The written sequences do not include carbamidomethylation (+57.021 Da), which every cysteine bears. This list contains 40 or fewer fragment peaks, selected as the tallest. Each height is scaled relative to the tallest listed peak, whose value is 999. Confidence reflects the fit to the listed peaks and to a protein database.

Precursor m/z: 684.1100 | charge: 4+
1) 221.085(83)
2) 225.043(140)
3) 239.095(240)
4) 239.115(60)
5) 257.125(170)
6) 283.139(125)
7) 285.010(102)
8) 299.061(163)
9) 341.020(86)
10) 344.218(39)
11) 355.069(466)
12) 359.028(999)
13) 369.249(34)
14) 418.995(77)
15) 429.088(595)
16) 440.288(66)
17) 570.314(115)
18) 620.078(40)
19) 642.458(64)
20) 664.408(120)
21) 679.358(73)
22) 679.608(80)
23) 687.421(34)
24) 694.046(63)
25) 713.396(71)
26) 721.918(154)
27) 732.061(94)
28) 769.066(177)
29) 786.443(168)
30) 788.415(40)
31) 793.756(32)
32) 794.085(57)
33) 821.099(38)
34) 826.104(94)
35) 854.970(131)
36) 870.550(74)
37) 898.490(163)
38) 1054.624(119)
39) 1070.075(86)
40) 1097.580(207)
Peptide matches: {"QGAPGQGGGGGLSHEDTLALLEGLVSRR with an M+1 precursor": "90%"}
Theoretical neutral mass: 2731.4002 Da; Share of listed intensity explained: 35%; Observed mass: 2732.411 Da (M+1 peak)
Matched peaks: 239.115: b3-H2O, 257.125: b3, 283.139: internal PGQ, 344.218: y6++, 570.314: y15+++, 664.408: y12++, 679.358: prec-H2O++++, 679.608: prec-NH3++++, 687.421: y6, 694.046: y20+++, 721.918: y13++, 732.061: y22+++, 786.443: y14++, 793.756: y24+++, 794.085: y24+++ M+1, 826.104: y25+++, 854.970: y15++, 898.490: y16++, 1097.580: y22++

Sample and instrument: Taxonomy: Homo sapiens. Experimental condition: material: lung tissue; clinical group: adjacent non-tumor lung; method: label-free LC-MS/MS, Q Exactive, basic reversed-phase fractionation; fraction: bRPLC fraction 01. The enzyme used for digestion was trypsin. Fragmentation type: HCD.